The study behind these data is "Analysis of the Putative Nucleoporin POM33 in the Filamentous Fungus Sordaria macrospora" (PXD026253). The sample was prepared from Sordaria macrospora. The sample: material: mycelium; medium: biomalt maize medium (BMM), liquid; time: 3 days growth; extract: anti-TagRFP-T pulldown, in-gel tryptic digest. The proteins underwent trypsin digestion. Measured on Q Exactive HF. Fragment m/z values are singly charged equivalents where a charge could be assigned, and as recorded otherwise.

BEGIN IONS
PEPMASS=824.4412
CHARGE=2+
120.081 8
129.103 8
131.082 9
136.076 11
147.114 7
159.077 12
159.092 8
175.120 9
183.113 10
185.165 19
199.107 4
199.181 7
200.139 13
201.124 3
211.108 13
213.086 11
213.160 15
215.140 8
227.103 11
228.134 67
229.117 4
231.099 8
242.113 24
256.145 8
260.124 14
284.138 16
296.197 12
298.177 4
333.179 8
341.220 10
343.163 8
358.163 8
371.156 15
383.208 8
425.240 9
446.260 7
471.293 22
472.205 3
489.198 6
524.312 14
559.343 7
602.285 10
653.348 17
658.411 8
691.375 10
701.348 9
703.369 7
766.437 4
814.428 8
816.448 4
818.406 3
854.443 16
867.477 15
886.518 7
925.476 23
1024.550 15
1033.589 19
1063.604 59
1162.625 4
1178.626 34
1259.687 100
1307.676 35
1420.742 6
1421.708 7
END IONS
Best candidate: LNLEDPVTIEYITK (99%)
Molecular formula: C75H122N16O25 | Calculated monoisotopic mass: 1646.8767 Da | Precursor mass error: -5.4 ppm | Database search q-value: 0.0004 | Protein match: Proteasome component PRE6 (SMACR_02203, A0A8S8ZSW6) | Species: Sordaria macrospora | Residues whose order the peaks leave open: L1-N2, P6-V7, Y11-T13
Annotation:
- y1-H2O, 129.103
- imm Y, 136.076
- y1, 147.114
- a2, 200.139
- b2-NH3, 211.108
- b2, 228.134
- internal PVT, 298.177
- b3, 341.220
- internal LED, 358.163
- y7-H2O^2+, 425.240
- internal NLED, 472.205
- y4, 524.312
- y5, 653.348
- internal PVTIEY, 703.369
- y6, 766.437
- y7, 867.477
- y9, 1063.604
- y10, 1178.626
- y11, 1307.676
- y12, 1420.742